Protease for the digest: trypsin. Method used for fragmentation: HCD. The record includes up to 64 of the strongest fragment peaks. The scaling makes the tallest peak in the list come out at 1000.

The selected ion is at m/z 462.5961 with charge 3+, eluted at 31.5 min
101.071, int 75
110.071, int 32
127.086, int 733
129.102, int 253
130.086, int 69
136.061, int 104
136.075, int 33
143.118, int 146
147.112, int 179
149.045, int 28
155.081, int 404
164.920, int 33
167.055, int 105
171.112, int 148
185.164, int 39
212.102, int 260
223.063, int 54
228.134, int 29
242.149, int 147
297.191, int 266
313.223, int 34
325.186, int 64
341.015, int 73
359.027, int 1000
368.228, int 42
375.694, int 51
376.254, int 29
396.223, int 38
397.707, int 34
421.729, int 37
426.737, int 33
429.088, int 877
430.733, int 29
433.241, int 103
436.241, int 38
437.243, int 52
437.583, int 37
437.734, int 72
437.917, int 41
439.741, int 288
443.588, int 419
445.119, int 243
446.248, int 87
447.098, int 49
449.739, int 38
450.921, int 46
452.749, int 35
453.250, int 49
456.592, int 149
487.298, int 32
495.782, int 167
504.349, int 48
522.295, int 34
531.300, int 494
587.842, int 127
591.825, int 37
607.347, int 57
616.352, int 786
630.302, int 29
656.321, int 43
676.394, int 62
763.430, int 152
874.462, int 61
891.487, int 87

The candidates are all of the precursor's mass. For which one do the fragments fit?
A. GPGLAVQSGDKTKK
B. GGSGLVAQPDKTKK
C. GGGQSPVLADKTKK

A fits best. Matched b and y ions: 15 for A, 3 for B and 3 for C.

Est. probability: 0.99
Annotation:
147.11  y1
376.25  y3
504.35  y4
676.39  y6
763.43  y7
891.49  y8
446.25  y8 2+
495.78  y9 2+
531.30  y10 2+
587.84  y11 2+
616.35  y12 2+
443.59  y13 3+
155.08  b2
212.10  b3
325.19  b4
396.22  b5
129.10  y1-H2O
130.09  y1-NH3
874.46  y8-NH3
437.24  y8-H2O 2+
437.73  y8-NH3 2+
522.30  y10-H2O 2+
607.35  y12-H2O 2+
127.09  a2
297.19  a4
368.23  a5
456.59  precursor-H2O 3+
143.12  GL-CO internal
171.11  GL internal
228.13  VQ internal
242.15  GLA internal
101.07  immonium Q